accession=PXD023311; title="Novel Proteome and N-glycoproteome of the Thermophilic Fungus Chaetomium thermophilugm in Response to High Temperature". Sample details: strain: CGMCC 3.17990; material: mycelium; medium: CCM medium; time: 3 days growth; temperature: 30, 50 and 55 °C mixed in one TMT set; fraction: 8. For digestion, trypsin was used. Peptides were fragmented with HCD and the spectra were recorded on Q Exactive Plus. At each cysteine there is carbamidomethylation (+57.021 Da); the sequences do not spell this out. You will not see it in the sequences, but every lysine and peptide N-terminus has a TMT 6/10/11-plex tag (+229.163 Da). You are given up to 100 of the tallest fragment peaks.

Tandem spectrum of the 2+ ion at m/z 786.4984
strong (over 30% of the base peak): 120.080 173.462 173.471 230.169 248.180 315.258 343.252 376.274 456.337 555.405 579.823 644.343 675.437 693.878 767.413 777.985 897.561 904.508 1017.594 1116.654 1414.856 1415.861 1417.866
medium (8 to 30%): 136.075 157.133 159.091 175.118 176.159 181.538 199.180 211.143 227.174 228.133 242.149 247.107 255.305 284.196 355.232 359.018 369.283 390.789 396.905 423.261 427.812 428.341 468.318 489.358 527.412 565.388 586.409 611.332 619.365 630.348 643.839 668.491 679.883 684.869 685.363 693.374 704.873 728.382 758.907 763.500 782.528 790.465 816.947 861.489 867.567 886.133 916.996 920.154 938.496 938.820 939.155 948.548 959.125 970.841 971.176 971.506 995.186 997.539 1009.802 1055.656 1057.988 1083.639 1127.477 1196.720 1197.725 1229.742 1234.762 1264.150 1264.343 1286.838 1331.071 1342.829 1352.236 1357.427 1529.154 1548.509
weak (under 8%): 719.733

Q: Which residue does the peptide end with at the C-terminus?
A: Lysine, symbol K.

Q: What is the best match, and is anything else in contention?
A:
#1 LLVINDWLK (0.99)

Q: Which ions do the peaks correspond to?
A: imm(W) 159.091, whole tag 230.169, a1+ 315.258, b1+ 343.252, y1+ 376.274, a2+ 428.341, b2+ 456.337, y2+ 489.358, a3+ 527.412, b3+ 555.405, b4+ 668.491, y3+ 675.437, parent-NH3++ 777.985, b5+ 782.528, y4+ 790.465, b6+ 897.561, y5+ 904.508, y6+ 1017.594, b7+ 1083.639, y7+ 1116.654, b8+ 1196.720, y8+ 1229.742

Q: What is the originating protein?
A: NADH:ubiquinone reductase (non-electrogenic) (CTHT_0027180, G0S6X2, Chaetomium thermophilum), residues 561 to 569.